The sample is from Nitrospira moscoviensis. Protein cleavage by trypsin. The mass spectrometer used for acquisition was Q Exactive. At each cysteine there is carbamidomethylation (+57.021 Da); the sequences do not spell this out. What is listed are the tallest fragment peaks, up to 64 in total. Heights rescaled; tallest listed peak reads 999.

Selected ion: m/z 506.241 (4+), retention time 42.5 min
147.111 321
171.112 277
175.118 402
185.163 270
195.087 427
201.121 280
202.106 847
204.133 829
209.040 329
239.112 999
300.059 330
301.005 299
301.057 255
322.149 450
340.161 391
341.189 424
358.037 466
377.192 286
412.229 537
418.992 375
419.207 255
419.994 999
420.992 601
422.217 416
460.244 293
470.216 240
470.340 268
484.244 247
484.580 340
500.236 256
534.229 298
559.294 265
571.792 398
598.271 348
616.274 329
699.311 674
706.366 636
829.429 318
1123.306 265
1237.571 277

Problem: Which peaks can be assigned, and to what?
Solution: 147.111 (y1 +K), 204.133 (y2 +G), 341.189 (y3 +H), 412.229 (y4 +A), 559.294 (y5 +F), 706.366 (y6 +F), 422.217 (y7(2+) +H), 571.792 (y10(2+) +PTT), 239.112 (b2 +TH), 340.161 (b3 +T), 616.274 (b5 +FE), 322.149 (b3-H2O), 598.271 (b5-H2O), 699.311 (b6-H2O), 195.087 (internal-HG)

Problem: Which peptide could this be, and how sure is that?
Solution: THTFETYPTTHFFAHGK (high, 99%)

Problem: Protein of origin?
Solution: Putative Thioredoxin (NITMOv2_4333, A0A0K2GIL5), residues 69 to 85.